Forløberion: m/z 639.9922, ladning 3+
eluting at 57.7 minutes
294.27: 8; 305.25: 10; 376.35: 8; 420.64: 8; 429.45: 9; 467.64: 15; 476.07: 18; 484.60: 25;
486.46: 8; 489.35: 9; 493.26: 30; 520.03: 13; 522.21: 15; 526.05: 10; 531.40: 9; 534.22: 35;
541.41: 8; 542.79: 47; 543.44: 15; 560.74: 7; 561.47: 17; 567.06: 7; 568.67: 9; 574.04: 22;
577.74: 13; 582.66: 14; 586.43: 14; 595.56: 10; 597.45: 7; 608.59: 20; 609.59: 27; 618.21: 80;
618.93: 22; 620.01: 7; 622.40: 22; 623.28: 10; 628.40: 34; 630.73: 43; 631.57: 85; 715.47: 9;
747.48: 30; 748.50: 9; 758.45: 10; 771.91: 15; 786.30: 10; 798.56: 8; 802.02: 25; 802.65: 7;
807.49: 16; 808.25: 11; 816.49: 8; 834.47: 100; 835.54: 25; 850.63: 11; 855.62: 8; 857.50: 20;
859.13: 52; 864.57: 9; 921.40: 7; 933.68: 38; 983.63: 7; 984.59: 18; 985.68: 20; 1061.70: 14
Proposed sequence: SNNSNRLAQVSEEIAGTK - 99%
Modified residues: none
Mass error: -0.2 ppm
Cleavages seen: 11 of 17
Protein: 4-hydroxy-3-methylbut-2-enyl diphosphate reductase (ispH, P54473)
Observed mass: 1916.955 Da
Order taken from the database: S1-N2, S4-L7, G16-K18
Labelled peaks: y3 at 305.25, y4 at 376.35, b8 2+ at 429.45, y9 2+ at 467.64, y5 at 489.35, b9 2+ at 493.26, y10 2+ at 531.40, b10 2+ at 542.79, y11 2+ at 567.06, b11 2+ at 586.43, y6 at 618.21, b13 2+ at 715.47, y7 at 747.48, y7 M+1 at 748.50, y14 2+ or a7 at 758.45, b14 2+ at 771.91, b7 at 786.30, b15-H2O 2+ at 798.56, y15 2+ at 802.02, b15 2+ at 807.49, y8-H2O at 816.49, y8 at 834.47, y8 M+1 at 835.54, b8 at 857.50, y16 2+ at 859.13, y9 at 933.68, b9 at 985.68, y10 at 1061.70

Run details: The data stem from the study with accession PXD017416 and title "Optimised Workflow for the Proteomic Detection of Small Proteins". The specimen is from Bacillus subtilis subsp. subtilis str. 168. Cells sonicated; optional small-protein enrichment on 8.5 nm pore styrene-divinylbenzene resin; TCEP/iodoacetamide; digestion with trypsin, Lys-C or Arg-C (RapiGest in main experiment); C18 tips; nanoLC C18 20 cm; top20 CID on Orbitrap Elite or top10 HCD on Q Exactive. The digest was prepared with trypsin. Fragmentation = CID. The fragment scans are low resolution (about ±0.5 m/z).